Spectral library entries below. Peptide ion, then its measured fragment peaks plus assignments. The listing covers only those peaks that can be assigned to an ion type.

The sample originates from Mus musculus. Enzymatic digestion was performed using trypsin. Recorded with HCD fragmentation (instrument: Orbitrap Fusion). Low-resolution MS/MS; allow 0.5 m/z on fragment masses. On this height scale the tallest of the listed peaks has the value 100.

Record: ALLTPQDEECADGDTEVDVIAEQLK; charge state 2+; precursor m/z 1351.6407
157.0/20[a2] 185.1/12[b2] 260.1/12[y2] 298.2/17[b3] 371.2/8[a4 or y3-NH3] 388.3/6[y3]
399.2/11[b4] 499.2/7[y4-H2O] 517.2/14[y4] 571.2/7[y5-NH3] 588.2/22[y5] 701.3/15[y6]
915.6/14[y8] 1082.6/9[b10-H2O] 1152.7/100[y21++] 1203.1/38[y22++] 1343.6/12[b13] 1416.8/12[y13]
1417.8/8[y13 iso1] 1531.7/8[y14] 1602.9/9[y15] 1604.0/5[y15 iso1] 1963.8/3[y18]
Certainty: 0.99

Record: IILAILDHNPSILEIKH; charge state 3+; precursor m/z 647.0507
156.1/39[y1] 199.2/90[a2] 227.2/54[b2] 284.2/11[y2] 340.3/13[b3] 383.3/4[a4]
397.3/8[y3] 411.3/11[b4] 412.3/3[b4 iso1] 468.8/4[y8++] 526.3/8[y4] 594.5/16[y10++ or b11++]
639.4/10[y5] 651.7/8[y11++] 708.4/12[y12++] 765.1/24[y13++] 800.7/36[y14++] 848.2/10[y15-H2O++]
857.2/100[y15++] 913.6/14[y16++] 936.6/13[y8] 937.6/9[y8 iso1] 1003.6/4[b9] 1050.6/5[y9]
1051.6/3[y9 iso1] 1187.6/8[y10 or b11] 1300.7/2[b12] 1302.7/4[y11] 1303.7/2[y11 iso1]
Certainty: 0.99